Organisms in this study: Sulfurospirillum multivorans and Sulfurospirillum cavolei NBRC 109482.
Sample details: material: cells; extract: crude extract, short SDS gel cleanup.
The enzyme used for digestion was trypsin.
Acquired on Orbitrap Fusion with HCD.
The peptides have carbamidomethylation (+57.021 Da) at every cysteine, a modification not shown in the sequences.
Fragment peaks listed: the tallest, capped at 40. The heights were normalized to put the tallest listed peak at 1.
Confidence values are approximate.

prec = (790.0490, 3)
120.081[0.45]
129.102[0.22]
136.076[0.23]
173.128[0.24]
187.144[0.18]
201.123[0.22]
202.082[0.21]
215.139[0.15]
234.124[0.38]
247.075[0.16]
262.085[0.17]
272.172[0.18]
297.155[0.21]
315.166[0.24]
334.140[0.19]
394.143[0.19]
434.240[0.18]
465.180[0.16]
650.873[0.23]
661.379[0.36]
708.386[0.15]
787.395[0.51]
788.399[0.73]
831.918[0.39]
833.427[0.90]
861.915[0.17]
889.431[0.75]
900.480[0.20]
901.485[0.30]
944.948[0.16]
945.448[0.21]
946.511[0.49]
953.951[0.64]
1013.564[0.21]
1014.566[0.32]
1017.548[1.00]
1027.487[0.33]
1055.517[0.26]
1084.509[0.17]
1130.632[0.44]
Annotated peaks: 1017.548 y9; 833.427 y7; 889.431 y16(2+); 788.399 y14(2+); 953.951 y17(2+); 946.511 y8; 120.081 imm. F; 1130.632 y10; 831.918 y15(2+); 661.379 y5; 1027.487 y18(2+); 173.128 a2; 315.166 b3; 650.873 y12(2+); 201.123 b2; 202.082 int. SN; 297.155 b3-H2O; 945.448 y17-H2O(2+) 13C; 272.172 y2; 1084.509 y19(2+); 944.948 y17-H2O(2+); 708.386 y13(2+)
Possible identities:
#1 LSNFEDSCDGLIAIGDKNFPR (99%)
Modified residues: only the fixed ones | Formula: C102H158N28O35S | Calculated mass: 2367.1165 Da | Mass error: +3.7 ppm | Explained intensity: 68% | Bonds covered: 14 of 20 | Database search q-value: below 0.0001 | Observed mass: 2367.125 Da | Residues whose order the peaks leave open: L1-S2, G10-L11, G15-D16, K17-F19, P20-R21
Further peaks fit a co-eluting peptide: MDFAVIIPAQETNK/2 at m/z 788.91, with 247.075 b2; 394.143 b3; 465.180 b4; 787.395 y7; 900.480 y8; 1013.564 y9